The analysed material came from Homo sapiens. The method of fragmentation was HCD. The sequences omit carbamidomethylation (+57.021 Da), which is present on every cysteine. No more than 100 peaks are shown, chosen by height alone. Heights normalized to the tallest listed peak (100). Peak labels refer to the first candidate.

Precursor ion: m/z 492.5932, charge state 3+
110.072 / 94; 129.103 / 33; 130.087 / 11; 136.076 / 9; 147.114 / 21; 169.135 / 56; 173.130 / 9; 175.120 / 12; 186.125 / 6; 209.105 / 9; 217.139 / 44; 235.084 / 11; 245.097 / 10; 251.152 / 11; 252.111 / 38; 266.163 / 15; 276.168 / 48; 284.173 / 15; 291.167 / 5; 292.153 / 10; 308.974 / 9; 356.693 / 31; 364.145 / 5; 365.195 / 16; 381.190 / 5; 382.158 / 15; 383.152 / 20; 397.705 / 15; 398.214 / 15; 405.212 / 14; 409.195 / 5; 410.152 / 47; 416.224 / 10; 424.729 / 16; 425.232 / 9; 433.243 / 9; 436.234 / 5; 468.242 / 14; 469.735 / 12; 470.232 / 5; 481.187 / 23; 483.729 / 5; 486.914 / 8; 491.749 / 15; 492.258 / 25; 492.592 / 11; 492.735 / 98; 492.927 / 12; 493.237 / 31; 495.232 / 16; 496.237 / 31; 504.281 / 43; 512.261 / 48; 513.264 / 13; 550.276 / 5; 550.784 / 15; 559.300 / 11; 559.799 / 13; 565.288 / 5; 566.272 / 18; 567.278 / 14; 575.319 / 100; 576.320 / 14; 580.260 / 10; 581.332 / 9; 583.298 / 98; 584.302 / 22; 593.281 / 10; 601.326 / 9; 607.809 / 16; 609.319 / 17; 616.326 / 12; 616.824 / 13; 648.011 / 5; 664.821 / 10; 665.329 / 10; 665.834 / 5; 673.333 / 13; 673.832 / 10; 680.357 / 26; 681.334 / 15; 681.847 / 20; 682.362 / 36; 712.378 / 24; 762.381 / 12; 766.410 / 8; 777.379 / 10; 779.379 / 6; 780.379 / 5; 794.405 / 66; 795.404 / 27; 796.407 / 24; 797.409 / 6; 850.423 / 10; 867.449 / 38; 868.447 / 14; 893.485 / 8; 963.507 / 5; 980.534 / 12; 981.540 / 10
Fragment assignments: 147.114 [y1 +K]; 284.173 [y2 +H]; 398.214 [y3 +N]; 512.261 [y4 +N]; 583.298 [y5 +A]; 292.153 [y5^2+]; 682.362 [y6 +V]; 867.449 [y8 +AN]; 980.534 [y9 +L]; 559.300 [y10^2+ +H]; 616.326 [y11^2+ +N]; 681.847 [y12^2+ +M]; 496.237 [b4]; 609.319 [b5 +L]; 680.357 [b6 +A]; 794.405 [b7 +N]; 397.705 [b7^2+]; 129.103 [y1-18]; 130.087 [y1-17]; 266.163 [y2-18]; 381.190 [y3-17]; 495.232 [y4-17]; 566.272 [y5-17]; 779.379 [y7-17]; 850.423 [y8-17]; 963.507 [y9-17]; 550.784 [y10-17^2+]; 607.809 [y11-17^2+]; 673.333 [y12-17^2+]; 777.379 [b7-17]; 217.139 [a2]; 468.242 [a4]; 766.410 [a7]; 486.914 [p-17^3+]; 492.592 [p^3+]; 251.152 [HL internal]; 252.111 [NH internal]; 365.195 [NHL internal]; 383.152 [MNH internal]; 436.234 [NHLA internal]; 110.072 [immonium H]; 492.927 [p^3+ isotope]; 513.264 [y4 isotope]; 559.799 [y10^2+ isotope]; 567.278 [y5-17 isotope]; 584.302 [y5 isotope]; 616.824 [y11^2+ isotope]; 673.832 [y12-17^2+ isotope]; 780.379 [y7-17 isotope]; 795.404 [b7 isotope]; 796.407 [b7 2nd isotope]; 797.409 [b7 3rd isotope]; 868.447 [y8 isotope]; 981.540 [y9 isotope]
Top candidate: LMNHLANVANNHK
ID confidence: 0.99
Modifications: none
Elemental formula: C62H102N22O18S
Precursor mass error: +7.8 ppm
Explained intensity: 57%
Bonds covered: 12 of 12
Order taken from the database: none